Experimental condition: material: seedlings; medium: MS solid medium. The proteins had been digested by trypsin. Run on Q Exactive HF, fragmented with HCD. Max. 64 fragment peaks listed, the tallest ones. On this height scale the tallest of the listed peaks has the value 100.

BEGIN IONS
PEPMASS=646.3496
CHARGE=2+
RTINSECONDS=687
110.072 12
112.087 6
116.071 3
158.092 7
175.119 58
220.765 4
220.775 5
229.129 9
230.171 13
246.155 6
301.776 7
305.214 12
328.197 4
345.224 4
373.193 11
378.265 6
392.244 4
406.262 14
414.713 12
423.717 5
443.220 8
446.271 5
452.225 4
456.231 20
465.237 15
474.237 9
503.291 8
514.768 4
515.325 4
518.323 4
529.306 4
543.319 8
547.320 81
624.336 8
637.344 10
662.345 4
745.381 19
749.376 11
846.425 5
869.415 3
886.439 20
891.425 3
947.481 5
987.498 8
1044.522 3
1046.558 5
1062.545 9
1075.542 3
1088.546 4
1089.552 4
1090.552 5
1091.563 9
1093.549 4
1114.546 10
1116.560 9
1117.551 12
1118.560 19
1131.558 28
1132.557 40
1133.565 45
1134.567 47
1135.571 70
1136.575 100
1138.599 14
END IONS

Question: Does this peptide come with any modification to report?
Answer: Yes, this peptide carries a TMTpro tag on the N-terminus.

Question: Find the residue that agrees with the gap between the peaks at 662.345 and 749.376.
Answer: The match is serine (S): gap 87.031, residue mass 87.032.

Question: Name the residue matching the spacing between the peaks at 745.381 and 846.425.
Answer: Gap of 101.044 observed, consistent with residue mass 101.048 for threonine (T).

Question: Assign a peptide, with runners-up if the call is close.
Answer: [TMTpro]-THSDTTVAR (confidence 99%)

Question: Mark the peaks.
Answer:
ion	m/z
immonium H	110.072
immonium R-NH3	112.087
y1-NH3	158.092
y1	175.119
y2-NH3	229.129
y2	246.155
intact tag	305.214
y3-NH3	328.197
y3	345.224
b4 2+	373.193
a1	378.265
b1	406.262
b5-H2O 2+	414.713
b5 2+	423.717
y4	446.271
b6-H2O 2+	465.237
b6 2+	474.237
b7-H2O 2+	514.768
a2	515.325
y5-H2O	529.306
b2	543.319
y5	547.320
precursor-H2O 2+	637.344
y6	662.345
b4	745.381
y7	749.376
b5	846.425
y8-NH3	869.415
y8	886.439
b6	947.481